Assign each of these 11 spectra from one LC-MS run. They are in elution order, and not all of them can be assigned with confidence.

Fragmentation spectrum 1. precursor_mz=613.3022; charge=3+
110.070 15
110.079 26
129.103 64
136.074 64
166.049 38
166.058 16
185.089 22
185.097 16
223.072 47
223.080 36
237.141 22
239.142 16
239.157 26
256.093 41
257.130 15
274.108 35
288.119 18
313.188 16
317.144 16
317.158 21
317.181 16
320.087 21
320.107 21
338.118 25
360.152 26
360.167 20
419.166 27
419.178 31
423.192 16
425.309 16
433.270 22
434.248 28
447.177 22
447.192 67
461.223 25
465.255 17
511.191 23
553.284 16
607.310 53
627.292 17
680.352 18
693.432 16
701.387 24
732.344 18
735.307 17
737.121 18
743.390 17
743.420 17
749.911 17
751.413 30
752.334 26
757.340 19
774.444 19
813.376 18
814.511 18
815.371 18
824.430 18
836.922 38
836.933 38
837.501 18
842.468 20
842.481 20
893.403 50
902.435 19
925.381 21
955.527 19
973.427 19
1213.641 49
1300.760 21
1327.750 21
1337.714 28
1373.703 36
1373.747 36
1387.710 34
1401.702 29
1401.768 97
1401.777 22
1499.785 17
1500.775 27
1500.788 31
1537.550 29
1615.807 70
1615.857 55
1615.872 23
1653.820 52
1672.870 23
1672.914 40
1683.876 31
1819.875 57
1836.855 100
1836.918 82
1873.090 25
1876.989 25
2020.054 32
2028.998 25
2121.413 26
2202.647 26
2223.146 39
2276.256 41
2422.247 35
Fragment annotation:
* 110.070 = imm. H
* 185.089 = b(2)
* 223.072 = y(2)
* 320.087 = y(3)-18
* 419.166 = y(4)-18
* 447.192 = b(4)
* 607.310 = prec-18(3+)
* 752.334 = b(7)
* 836.922 = b(16)(2+)
* 1373.703 = y(13)-18
* 1401.702 = b(13)
* 1500.788 = b(14)
* 1615.807 = b(15)
* 1653.820 = y(15)
* 1672.870 = b(16)
Likeliest peptide: SPFDPAHKHTAVLVDGM[+15.9949]
Assignment confidence: 0.90
Order not shown by the fragments: S1-P2, F3-D4, P5-H7, K8-L13

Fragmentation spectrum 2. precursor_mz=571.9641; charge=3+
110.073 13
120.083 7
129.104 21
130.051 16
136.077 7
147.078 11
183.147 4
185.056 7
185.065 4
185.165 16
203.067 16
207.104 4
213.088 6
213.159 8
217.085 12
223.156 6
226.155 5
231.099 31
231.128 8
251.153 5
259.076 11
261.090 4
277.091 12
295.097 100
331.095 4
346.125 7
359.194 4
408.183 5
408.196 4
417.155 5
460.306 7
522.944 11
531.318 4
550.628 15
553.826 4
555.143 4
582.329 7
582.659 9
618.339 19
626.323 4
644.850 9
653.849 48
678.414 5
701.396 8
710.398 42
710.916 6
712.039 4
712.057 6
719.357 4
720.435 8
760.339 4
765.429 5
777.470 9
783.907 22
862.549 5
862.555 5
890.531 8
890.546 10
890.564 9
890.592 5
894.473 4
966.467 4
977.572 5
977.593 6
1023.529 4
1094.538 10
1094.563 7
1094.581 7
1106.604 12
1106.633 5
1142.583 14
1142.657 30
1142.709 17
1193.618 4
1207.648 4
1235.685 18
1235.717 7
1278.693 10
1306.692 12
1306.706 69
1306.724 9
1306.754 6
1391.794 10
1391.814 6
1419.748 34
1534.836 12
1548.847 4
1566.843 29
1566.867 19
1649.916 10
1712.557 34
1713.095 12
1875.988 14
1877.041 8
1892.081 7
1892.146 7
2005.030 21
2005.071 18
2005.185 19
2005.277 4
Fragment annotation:
* 110.073 = imm. H
* 130.051 = y(1)-18
* 185.165 = a(2)
* 213.159 = b(2)
* 231.099 = y(2)-64
* 295.097 = y(2)
* 346.125 = internal SEE
* 408.183 = y(3)
* 460.306 = b(4)-18
* 550.628 = prec-64(3+)
* 618.339 = b(11)(2+)
* 644.850 = b(12)-18(2+)
* 653.849 = b(12)(2+)
* 701.396 = b(13)-18(2+)
* 710.398 = b(13)(2+)
* 720.435 = b(6)
* 760.339 = y(7)-64
* 777.470 = b(7)
* 783.907 = b(14)(2+)
* 862.555 = a(8)
* 890.546 = b(8)
* 977.572 = b(9)
* 1106.633 = b(10)
* 1235.685 = b(11)
* 1306.706 = b(12)
* 1566.843 = b(14)
Likeliest peptide: IVKHLEGLSEEAIM[+15.9949]E
Assignment confidence: 0.99
Order not shown by the fragments: I1-V2, K3-E6

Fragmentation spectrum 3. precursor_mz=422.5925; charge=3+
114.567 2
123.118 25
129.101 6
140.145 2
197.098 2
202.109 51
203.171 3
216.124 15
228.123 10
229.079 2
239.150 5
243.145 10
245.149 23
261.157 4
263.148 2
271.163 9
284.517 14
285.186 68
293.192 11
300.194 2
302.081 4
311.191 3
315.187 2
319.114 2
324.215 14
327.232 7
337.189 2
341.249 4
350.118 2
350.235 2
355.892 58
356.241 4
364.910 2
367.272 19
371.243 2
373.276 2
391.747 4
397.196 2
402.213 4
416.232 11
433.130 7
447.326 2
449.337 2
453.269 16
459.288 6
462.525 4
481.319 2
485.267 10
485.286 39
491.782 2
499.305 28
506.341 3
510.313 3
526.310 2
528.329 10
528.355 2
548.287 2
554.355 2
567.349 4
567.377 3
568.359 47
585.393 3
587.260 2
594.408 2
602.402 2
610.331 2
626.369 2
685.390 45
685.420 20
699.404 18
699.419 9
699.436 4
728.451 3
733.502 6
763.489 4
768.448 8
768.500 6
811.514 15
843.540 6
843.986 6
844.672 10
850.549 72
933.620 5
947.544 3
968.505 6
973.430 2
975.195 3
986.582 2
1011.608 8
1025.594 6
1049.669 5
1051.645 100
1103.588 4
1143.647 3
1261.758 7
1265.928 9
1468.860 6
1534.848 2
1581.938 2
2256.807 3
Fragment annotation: none made
Likeliest peptide: not identified

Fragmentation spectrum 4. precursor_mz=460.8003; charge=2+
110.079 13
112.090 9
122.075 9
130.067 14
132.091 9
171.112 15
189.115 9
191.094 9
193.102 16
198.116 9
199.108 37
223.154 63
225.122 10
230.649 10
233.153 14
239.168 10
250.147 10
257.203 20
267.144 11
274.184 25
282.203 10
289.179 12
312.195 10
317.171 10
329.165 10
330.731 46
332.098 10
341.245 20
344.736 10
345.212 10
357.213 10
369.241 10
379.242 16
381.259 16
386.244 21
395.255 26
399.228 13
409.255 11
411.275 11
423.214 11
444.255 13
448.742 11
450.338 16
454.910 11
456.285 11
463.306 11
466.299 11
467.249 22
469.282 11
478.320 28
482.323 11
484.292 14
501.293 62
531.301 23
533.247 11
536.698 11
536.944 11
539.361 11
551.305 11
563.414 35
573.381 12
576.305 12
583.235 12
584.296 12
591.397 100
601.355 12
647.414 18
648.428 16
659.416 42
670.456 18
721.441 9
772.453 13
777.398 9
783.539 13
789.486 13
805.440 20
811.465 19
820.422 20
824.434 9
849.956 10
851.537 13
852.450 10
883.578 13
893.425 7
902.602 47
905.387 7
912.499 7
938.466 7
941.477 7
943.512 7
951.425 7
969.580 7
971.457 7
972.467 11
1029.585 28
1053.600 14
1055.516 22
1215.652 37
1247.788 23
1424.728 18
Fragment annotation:
* 223.154 = a(2)
* 233.153 = y(2)
* 312.195 = y(3)-18
* 344.736 = b(6)(2+)
* 379.242 = b(3)
* 386.244 = b(7)-18(2+)
* 395.255 = b(7)(2+)
* 478.320 = b(4)
* 573.381 = b(5)-18
* 591.397 = b(5)
* 670.456 = y(6)
* 783.539 = y(7)
* 789.486 = b(7)
Likeliest peptide: HIKVIPTL
Assignment confidence: 0.98
Order not shown by the fragments: none

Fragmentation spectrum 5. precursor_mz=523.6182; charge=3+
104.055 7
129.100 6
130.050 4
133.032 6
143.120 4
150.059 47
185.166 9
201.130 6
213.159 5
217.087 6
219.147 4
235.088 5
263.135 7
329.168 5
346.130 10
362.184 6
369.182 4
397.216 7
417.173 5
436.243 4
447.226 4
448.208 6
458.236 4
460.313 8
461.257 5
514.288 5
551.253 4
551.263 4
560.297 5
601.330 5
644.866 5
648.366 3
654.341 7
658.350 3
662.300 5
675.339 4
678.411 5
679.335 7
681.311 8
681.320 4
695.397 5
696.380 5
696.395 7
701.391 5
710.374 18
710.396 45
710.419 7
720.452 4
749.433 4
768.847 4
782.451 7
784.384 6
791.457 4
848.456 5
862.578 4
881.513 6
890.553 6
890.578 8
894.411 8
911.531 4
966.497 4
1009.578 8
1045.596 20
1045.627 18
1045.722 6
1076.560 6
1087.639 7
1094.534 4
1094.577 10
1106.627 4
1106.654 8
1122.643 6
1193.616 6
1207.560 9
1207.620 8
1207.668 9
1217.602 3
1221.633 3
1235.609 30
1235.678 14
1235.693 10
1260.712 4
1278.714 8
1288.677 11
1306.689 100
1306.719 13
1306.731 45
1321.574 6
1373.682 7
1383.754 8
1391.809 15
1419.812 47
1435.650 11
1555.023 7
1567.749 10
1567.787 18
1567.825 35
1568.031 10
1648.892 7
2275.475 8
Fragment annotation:
* 104.055 = imm. M
* 150.059 = y(1)
* 185.166 = a(2)
* 213.159 = b(2)
* 460.313 = b(4)-18
* 701.391 = b(13)-18(2+)
* 710.396 = b(13)(2+)
* 720.452 = b(6)
* 890.553 = b(8)
* 1106.627 = b(10)
* 1207.668 = a(11)
* 1235.678 = b(11)
* 1278.714 = a(12)
* 1288.677 = b(12)-18
* 1306.689 = b(12)
* 1419.812 = b(13)
Likeliest peptide: IVKHLEGLSEEAIM
Assignment confidence: 0.99
Order not shown by the fragments: I1-V2, K3-E6, G7-L8, S9-E10

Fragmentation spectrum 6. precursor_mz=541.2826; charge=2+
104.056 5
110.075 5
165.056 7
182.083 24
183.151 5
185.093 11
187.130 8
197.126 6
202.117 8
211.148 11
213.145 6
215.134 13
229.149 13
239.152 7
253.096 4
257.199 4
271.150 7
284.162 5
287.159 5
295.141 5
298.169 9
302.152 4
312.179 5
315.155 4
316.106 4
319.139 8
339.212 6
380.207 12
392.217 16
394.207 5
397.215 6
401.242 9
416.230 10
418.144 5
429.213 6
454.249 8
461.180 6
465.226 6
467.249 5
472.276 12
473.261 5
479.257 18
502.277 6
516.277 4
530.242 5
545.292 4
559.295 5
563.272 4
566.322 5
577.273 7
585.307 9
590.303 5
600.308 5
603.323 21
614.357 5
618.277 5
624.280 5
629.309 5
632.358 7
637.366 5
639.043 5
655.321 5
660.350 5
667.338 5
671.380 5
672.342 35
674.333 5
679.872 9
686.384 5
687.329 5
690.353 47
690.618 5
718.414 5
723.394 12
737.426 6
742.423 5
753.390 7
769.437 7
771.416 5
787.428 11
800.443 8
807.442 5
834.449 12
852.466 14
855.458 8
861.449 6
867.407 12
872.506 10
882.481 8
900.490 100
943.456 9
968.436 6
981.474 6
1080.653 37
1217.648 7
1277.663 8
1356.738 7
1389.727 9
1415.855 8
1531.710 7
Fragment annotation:
* 104.056 = imm. M
* 182.083 = y(1)
* 392.217 = y(3)
* 394.207 = b(7)(2+)
* 472.276 = b(4)
* 479.257 = y(4)
* 585.307 = b(5)-18
* 603.323 = b(5)
* 672.342 = b(6)-18
* 690.353 = b(6)
* 882.481 = b(8)-18
* 900.490 = b(8)
Likeliest peptide: KTEIMSPLY
Assignment confidence: 0.90
Order not shown by the fragments: K1-I4

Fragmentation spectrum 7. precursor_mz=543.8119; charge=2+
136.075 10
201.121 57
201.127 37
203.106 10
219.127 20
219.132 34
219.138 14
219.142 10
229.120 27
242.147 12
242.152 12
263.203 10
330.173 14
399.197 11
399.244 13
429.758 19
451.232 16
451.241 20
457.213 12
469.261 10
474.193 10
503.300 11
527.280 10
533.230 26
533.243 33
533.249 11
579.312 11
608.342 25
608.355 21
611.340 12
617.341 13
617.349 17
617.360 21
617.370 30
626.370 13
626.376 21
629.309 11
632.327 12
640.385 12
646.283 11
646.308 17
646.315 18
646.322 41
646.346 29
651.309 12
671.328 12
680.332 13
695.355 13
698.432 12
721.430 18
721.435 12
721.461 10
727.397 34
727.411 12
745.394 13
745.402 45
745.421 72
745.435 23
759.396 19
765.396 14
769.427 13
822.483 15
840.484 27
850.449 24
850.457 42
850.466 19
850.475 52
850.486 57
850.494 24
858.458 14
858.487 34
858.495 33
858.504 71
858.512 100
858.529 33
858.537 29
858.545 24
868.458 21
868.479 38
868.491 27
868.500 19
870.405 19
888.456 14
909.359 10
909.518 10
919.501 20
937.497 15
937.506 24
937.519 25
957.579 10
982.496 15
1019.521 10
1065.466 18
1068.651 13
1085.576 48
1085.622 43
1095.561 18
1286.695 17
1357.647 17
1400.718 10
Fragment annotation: none made
Likeliest peptide: unidentified

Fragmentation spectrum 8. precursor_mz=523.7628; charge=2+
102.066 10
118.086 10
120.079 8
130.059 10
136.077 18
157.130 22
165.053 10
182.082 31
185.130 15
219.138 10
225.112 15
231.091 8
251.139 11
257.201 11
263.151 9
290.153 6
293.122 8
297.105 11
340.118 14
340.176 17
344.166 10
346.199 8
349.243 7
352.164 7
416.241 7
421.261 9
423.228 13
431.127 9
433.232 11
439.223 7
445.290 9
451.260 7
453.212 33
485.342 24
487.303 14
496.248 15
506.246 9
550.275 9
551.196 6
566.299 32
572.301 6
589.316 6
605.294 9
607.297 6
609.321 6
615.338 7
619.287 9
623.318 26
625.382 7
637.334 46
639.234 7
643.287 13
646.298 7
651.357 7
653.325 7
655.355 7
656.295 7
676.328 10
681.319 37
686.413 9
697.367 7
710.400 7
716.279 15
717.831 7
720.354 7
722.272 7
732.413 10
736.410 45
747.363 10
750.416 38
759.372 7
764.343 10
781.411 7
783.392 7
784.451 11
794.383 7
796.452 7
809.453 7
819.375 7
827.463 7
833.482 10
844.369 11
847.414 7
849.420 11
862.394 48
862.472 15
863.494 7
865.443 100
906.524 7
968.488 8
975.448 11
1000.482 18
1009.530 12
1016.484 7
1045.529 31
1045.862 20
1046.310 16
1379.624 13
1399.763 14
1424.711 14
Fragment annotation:
* 136.077 = imm. Y
* 182.082 = y(1)
* 185.130 = b(2)
* 297.105 = y(2)
* 433.232 = b(8)(2+)
* 453.212 = internal LDSH
* 637.334 = b(6)
* 732.413 = b(7)-18
* 747.363 = y(6)
* 750.416 = b(7)
* 844.369 = y(7)-18
* 847.414 = b(8)-18
* 862.394 = y(7)
* 865.443 = b(8)
Likeliest peptide: ALDSHILDY
Assignment confidence: 0.85
Order not shown by the fragments: A1-L2, S4-I6

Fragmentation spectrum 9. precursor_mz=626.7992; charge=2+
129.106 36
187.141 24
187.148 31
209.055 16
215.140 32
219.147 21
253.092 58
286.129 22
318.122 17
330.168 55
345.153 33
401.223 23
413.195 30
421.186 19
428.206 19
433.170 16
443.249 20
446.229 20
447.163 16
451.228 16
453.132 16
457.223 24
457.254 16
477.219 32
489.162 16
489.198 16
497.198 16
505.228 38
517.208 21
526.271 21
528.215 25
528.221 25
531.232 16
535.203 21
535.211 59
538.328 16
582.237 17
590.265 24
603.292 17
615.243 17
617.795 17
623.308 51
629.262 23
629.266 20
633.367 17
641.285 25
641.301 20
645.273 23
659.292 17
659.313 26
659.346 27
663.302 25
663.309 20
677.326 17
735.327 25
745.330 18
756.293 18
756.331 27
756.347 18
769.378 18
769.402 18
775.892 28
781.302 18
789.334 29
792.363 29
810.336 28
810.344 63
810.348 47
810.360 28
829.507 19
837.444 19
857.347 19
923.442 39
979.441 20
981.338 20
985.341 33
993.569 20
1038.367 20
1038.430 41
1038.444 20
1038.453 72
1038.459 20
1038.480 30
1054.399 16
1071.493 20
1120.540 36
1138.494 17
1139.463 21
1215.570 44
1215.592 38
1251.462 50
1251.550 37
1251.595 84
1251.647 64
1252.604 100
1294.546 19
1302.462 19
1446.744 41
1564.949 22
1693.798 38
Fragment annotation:
* 187.141 = a(2)
* 215.140 = b(2)
* 330.168 = b(3)
* 443.249 = b(4)
* 477.219 = b(8)-17(2+)
* 517.208 = y(4)-18
* 535.211 = y(4)
* 617.795 = prec-18(2+)
* 645.273 = y(5)-18
* 810.344 = y(6)
* 923.442 = y(7)
* 1038.453 = y(8)
* 1071.493 = b(9)
Likeliest peptide: LTDIFQHDTY
Assignment confidence: 0.75

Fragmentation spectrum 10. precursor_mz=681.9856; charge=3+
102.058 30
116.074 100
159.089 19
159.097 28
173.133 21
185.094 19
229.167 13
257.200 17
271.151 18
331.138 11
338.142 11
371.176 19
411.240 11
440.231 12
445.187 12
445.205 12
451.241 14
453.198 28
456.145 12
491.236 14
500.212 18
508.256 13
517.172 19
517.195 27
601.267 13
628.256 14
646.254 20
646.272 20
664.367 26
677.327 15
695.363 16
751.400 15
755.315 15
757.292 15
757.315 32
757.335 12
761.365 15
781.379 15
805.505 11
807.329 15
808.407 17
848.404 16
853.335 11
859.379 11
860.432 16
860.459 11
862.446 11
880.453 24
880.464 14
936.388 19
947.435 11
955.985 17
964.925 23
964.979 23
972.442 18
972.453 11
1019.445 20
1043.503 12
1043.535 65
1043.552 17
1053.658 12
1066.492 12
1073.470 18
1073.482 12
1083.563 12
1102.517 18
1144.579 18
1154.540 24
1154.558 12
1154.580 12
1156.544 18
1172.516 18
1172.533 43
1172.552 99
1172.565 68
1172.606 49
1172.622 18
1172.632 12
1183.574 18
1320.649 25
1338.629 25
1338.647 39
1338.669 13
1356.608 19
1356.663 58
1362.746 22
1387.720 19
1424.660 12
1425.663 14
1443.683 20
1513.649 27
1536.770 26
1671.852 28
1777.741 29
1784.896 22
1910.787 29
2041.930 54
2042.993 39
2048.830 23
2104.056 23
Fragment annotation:
* 159.089 = imm. W
* 664.367 = b(6)
* 751.400 = b(7)
* 757.315 = y(6)-18
* 862.446 = b(8)-18
* 880.453 = b(8)
* 964.925 = b(16)(2+)
* 1043.503 = b(9)
* 1154.540 = b(10)-18
* 1172.552 = b(10)
* 1338.629 = b(12)-18
* 1356.608 = b(12)
Likeliest peptide: VTLNVHSEYEPSWEEQP
Assignment confidence: 0.90
Order not shown by the fragments: V1-H6, P11-S12, W13-Q16

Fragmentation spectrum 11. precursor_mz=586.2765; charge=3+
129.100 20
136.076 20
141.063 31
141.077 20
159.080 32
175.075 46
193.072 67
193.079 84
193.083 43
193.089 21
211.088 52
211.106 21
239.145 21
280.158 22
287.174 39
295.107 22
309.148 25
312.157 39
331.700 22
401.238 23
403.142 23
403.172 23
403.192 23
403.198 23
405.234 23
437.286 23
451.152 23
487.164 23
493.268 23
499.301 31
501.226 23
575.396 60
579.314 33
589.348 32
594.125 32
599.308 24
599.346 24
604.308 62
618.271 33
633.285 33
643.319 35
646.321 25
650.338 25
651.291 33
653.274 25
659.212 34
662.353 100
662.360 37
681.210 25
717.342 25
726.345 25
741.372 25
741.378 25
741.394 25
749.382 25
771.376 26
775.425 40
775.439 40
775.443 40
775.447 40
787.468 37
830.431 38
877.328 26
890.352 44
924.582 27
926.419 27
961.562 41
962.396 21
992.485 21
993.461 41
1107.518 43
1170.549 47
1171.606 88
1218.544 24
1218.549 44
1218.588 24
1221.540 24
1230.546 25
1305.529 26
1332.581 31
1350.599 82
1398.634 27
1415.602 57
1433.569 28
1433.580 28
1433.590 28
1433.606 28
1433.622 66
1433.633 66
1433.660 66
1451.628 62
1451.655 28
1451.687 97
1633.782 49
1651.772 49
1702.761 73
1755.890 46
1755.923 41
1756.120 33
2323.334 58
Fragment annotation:
* 136.076 = imm. Y
* 193.083 = y(2)
* 662.353 = b(6)
* 775.439 = b(7)
* 1107.518 = b(10)
* 1218.544 = b(11)-17
* 1350.599 = b(12)
* 1433.633 = b(13)-18
* 1451.655 = b(13)
* 1651.772 = b(15)
Likeliest peptide: ADLAKYICDNQDTISS
Assignment confidence: 0.99
Order not shown by the fragments: A1-Y6, C8-N10, Q11-D12

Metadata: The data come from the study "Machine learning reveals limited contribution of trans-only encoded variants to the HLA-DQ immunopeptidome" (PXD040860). Species: Homo sapiens. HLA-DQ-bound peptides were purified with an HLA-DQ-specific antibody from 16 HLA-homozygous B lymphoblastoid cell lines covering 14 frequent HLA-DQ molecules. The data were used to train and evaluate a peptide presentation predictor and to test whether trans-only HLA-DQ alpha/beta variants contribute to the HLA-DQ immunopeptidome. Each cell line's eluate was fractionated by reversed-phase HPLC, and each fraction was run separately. Conditions of this sample: run type: fraction series; strain: IHW09023; material: HLA-homozygous B lymphoblastoid cells; medium: RPMI with 15% fetal bovine serum and sodium pyruvate; extract: HLA-DQ-bound peptides (SPVL3 antibody affinity eluate); fraction: RP-HPLC fraction 21. Take into account that no protease digestion was applied to these peptides. The peptides were measured on TripleTOF 5600.